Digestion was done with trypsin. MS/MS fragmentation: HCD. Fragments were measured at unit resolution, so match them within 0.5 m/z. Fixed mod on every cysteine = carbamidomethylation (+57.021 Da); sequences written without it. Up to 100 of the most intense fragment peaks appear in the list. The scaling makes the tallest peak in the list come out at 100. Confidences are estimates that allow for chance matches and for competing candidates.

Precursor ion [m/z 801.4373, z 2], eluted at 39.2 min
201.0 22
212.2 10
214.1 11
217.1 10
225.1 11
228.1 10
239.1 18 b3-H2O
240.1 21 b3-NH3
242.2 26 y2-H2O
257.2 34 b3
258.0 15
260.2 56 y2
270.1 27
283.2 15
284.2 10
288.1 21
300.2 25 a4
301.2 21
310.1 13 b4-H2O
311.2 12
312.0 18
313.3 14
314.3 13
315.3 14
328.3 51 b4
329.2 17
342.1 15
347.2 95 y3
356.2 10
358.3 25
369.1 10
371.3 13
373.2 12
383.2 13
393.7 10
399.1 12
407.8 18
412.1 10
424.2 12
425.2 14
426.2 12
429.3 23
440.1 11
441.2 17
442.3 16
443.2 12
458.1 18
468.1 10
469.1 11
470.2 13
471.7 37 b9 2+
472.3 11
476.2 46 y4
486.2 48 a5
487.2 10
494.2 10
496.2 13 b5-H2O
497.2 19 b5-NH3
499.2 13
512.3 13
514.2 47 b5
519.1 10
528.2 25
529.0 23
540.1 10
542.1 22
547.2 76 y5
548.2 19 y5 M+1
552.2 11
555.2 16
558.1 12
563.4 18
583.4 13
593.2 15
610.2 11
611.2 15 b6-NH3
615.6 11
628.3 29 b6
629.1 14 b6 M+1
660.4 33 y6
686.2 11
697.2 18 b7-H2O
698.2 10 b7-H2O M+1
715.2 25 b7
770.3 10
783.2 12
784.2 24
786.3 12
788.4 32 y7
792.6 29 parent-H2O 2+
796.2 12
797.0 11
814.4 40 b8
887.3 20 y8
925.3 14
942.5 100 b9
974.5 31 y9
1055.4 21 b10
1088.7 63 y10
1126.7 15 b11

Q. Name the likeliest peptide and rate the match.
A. KGAAWNSVQIAESLK (high)

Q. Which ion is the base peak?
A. m/z 942.5 is labelled b9, which refers to the first 9 residues (KGAAWNSVQ), charge 1+.